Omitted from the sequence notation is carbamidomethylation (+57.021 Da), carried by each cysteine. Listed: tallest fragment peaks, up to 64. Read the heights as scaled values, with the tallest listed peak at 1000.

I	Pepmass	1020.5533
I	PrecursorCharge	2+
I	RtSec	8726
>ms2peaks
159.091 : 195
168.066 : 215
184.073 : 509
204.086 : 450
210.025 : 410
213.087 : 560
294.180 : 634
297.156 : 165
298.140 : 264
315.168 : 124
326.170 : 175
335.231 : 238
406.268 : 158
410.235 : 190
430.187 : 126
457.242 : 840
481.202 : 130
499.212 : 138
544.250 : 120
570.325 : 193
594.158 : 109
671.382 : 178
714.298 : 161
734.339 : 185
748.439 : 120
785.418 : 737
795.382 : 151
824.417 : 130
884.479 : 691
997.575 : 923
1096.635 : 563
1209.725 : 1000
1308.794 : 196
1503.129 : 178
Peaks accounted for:
ion	m/z
y2	294.180
internal-SLN-H2O	297.156
b3-H2O	298.140
internal-SLN	315.168
b4	430.187
y3	457.242
b5-H2O	499.212
y4	570.325
y5	671.382
b7-H2O	714.298
y6	785.418
y7	884.479
y8	997.575
y9	1096.635
y10	1209.725
y11	1308.794
Rank 1: DSLNSNTVLVLVNTIYFK
Confidence in the match: secure, 99%
Mods: none
Theoretical neutral mass: 2039.0939 Da
Mass error: -0.9 ppm
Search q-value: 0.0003
Organism: Salmo salar
Precursor neutral mass: 2039.092 Da
Stretches of unproven order: D1-N4, S5-T7, F17-K18

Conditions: Organism: Salmo salar. Experimental condition: material: blood plasma. Proteins were digested with trypsin. Data acquired on Q Exactive.